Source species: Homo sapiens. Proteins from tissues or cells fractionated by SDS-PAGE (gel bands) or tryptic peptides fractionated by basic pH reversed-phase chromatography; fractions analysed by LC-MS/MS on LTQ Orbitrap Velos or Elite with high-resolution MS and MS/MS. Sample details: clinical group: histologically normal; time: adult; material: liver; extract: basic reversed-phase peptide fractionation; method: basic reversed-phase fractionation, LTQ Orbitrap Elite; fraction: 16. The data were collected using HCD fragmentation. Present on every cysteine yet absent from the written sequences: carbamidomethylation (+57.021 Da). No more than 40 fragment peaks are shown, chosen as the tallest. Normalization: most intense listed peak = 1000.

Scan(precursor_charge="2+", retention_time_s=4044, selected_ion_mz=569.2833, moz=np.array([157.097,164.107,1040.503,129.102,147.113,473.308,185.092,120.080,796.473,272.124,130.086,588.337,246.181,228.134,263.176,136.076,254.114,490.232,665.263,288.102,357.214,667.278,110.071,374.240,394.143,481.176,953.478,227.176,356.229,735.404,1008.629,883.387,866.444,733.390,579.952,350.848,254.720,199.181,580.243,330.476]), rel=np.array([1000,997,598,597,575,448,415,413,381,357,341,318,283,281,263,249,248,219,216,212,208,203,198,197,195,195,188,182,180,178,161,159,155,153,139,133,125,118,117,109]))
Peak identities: 147.11 y1 +K; 246.18 y2 +V; 374.24 y3 +Q; 473.31 y4 +V; 588.34 y5 +D; 735.40 y6 +F; 866.44 y7 +M; 953.48 y8 +S; 1040.50 y9 +S; 185.09 b2 +PS; 272.12 b3 +S; 665.26 b6 +MFD; 129.10 y1-18; 130.09 y1-17; 356.23 y3-18; 357.21 y3-17; 254.11 b3-18; 157.10 a2; 228.13 internal-VQ; 394.14 internal-MFD; 481.18 internal-SMFD; 490.23 internal-FDVQ; 120.08 immonium F
Top hit: PSSMFDVQVK
Posterior probability: 99%
PTMs: none
Precursor mass error: -1.4 ppm
Matched intensity: 67%
Cleavages seen: 9 of 9
Protein: Glycogen phosphorylase, liver form (PYGL, P06737)
Organism: Homo sapiens
Precursor neutral mass: 1136.552 Da